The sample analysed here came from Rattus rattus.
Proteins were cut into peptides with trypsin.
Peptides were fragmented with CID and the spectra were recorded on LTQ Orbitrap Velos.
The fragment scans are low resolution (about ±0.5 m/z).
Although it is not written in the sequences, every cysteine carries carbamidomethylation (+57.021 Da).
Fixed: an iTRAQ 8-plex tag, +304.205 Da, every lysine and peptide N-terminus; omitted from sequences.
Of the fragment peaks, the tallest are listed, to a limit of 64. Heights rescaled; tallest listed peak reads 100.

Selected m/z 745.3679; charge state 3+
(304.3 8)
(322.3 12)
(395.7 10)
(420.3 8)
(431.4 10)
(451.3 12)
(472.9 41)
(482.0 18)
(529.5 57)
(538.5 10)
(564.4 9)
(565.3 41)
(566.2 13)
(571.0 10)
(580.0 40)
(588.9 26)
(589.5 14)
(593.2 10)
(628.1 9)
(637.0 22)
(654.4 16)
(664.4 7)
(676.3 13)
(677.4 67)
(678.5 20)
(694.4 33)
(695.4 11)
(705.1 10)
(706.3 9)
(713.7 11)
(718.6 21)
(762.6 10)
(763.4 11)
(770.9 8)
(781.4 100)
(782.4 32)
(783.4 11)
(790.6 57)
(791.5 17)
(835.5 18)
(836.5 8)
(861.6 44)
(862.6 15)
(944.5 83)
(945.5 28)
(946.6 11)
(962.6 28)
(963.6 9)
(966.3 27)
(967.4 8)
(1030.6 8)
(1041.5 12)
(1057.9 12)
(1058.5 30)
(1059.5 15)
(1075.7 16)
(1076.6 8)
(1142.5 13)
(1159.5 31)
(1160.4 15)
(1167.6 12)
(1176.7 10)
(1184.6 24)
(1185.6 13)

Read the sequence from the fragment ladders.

The precursor at m/z 745.3679 with charge 3+ has a neutral mass of 2233.082 Da.

Series: y; read from: C-terminus; start: water plus a proton (19.018):
y2 304.3: +285.3 = perhaps E + R, or V + W (order unknown)
y3 451.3: +147.0 = a mass that would fit F, or M(+15.99)
y4 565.3: +114.0 = N
y5 694.4: +129.1 = E
y6 781.4: +87.0 = S
y7 944.5: +163.1 = Y
y8 1058.5: +114.0 = N
y9 1159.5: +101.0 = T
Last y ion to whole peptide (MH+): 1074.6 = residues not identified by this step

b series, N-terminal residue first, counted from a proton (1.007):
b1 420.3: +419.3 = D with the terminal +304.21
b3 564.4: +144.1 = perhaps G + S (order unknown)
b4 677.4: +113.0 = L/I
b5 790.6: +113.2 = L/I
b6 861.6: +71.0 = A
b7 962.6: +101.0 = T
b8 1075.7: +113.1 = L/I
b9 1176.7: +101.0 = T

What the steps support is D(144.1 Da)LLATLTNYSEN(147.0 Da)(285.3 Da); they leave the rest open. Any L could be I.

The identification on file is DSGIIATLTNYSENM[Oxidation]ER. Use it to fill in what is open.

The gap of 144.1 is SG, calculated 144.053.
The gap of 147.0 is M[Oxidation], calculated 147.035.
The gap of 285.3 is ER, calculated 285.144.
Calculated mass 2233.084 Da; observed 2233.082 Da.

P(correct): 99%
Fragment ions: {"y6+": 781.4, "y7+": 944.5, "b4+": 677.4, "b5+": 790.6, "b8-H2O++ or y8++": 529.5, "b6+": 861.6, "y7++": 472.9, "y4+": 565.3, "b9-H2O++ or y9++": 580.0, "y5+": 694.4, "y6+ isotope": 782.4, "y9+": 1159.5, "y8+": 1058.5, "y7+ isotope": 945.5, "b7+": 962.6, "b15++": 966.3, "b9++": 588.9, "y10++ or b10-H2O++": 637.0, "b11-H2O++": 718.6, "b4+ isotope": 678.5, "b13++": 835.5, "b5+ isotope": 791.5, "b8+": 1075.7, "b6+ isotope": 862.6, "y9+ isotope": 1160.4, "y8+ isotope": 1059.5, "y5-H2O+": 676.3, "y9-NH3+": 1142.5, "y4+ isotope": 566.2, "y8-NH3+": 1041.5, "y3+": 451.3, "y5+ isotope": 695.4, "b9+": 1176.7, "b8++": 538.5, "b7+ isotope": 963.6, "b3+": 564.4, "y2+": 304.3, "b1+": 420.3, "b16++": 1030.6, "b8+ isotope": 1076.6}